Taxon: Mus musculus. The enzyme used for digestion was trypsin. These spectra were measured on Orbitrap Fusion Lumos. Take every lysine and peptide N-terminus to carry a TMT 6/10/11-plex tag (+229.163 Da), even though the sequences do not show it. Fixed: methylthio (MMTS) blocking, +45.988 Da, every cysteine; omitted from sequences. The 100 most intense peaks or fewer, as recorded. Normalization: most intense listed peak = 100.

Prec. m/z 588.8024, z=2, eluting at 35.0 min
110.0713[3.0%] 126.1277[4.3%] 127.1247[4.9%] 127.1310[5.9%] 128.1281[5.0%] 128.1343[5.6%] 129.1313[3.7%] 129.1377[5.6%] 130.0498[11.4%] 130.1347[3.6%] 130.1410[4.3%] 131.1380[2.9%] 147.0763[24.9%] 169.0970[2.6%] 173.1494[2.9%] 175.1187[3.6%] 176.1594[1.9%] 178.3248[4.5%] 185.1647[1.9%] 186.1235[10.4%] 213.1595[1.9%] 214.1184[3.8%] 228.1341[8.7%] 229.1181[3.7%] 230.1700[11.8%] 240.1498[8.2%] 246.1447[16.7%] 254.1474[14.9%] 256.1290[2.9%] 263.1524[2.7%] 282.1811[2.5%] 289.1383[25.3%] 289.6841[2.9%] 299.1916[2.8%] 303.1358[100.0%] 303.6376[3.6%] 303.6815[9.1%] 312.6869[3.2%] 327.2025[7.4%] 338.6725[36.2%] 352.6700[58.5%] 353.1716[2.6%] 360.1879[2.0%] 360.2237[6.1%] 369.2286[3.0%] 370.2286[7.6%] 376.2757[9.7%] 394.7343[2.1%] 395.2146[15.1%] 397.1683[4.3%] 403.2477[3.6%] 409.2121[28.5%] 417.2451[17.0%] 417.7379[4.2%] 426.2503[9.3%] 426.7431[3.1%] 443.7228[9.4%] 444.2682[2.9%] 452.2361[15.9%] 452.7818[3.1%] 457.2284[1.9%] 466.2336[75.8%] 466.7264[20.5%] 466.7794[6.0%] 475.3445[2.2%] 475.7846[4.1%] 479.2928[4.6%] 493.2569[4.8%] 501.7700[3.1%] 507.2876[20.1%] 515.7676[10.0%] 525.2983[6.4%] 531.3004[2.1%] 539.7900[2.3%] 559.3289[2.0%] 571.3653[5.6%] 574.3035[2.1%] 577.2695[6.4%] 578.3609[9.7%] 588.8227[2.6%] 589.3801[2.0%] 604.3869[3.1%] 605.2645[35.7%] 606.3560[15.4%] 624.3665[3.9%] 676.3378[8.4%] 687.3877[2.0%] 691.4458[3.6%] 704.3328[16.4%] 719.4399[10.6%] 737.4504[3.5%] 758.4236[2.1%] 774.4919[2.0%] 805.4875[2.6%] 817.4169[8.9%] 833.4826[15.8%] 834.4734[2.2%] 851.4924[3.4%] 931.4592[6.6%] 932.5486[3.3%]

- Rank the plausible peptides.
  S[+79.9663]AHVLNVQ
Reliability: 99%

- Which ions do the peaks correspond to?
  147.0763 = y1+; 246.1447 = y2+; 360.1879 = y3+; 397.1683 = b1+; 605.2645 = b3+; 704.3328 = b4+; 352.6700 = b4++; 817.4169 = b5+; 409.2121 = b5++; 931.4592 = b6+; 466.2336 = b6++; 515.7676 = b7++; 228.1341 = y2-H2O+; 229.1181 = y2-NH3+; 370.2286 = b2-H3PO4+; 507.2876 = b3-H3PO4+; 606.3560 = b4-H3PO4+; 303.6815 = b4-H3PO4++; 719.4399 = b5-H3PO4+; 360.2237 = b5-H3PO4++; 833.4826 = b6-H3PO4+; 417.2451 = b6-H3PO4++; 457.2284 = b6-H2O++; 932.5486 = b7-H3PO4+; 466.7794 = b7-H3PO4++; 577.2695 = a3+; 676.3378 = a4+; 185.1647 = internal-VL-CO; 186.1235 = internal-NV-CO; 213.1595 = internal-VL; 214.1184 = internal-NV; 327.2025 = internal-VLN; 110.0713 = immonium H; 230.1700 = cleaved tag; 126.1277 = reporter; 127.1247 = reporter; 127.1310 = reporter; 128.1281 = reporter; 128.1343 = reporter; 129.1313 = reporter; 129.1377 = reporter; 130.1347 = reporter; 130.1410 = reporter; 131.1380 = reporter; 353.1716 = b4++ 13C

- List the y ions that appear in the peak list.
  y1, y2 and y3.

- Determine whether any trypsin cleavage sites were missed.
  No.